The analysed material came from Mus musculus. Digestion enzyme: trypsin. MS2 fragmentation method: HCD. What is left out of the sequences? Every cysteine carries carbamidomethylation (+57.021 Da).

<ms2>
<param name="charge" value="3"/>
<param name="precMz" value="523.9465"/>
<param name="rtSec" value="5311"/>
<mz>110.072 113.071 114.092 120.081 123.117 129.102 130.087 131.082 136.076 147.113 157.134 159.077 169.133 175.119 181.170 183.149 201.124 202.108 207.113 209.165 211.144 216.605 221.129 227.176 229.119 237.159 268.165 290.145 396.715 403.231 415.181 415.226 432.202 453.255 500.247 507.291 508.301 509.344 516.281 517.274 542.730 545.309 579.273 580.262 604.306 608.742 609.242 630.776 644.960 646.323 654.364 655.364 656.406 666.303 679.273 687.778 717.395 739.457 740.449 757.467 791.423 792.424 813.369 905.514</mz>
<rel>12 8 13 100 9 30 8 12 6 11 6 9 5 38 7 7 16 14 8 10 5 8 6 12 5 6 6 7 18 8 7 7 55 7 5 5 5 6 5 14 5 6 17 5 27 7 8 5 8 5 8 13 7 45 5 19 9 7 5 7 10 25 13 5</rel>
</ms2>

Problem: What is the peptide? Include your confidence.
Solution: KLPLGFTFSFPCR, probability 99%

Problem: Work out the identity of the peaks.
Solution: F immonium 120.081, y3 432.202, y5 666.303, y1 175.119, y4 579.273, y6 813.369, y3 2+ 216.605, y3-NH3 415.181, b7-H2O 739.457, b7 757.467, b5 509.344, int(PLG) 268.165, int(PLGFT) 516.281

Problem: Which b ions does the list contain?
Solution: b5 and b7.

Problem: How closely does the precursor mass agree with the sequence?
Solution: The calculated m/z comes out at 523.9464, for an error of +0.2 ppm.

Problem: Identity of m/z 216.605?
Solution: m/z 216.605 is labelled y3 2+, which refers to the last 3 residues (PCR), charge 2+.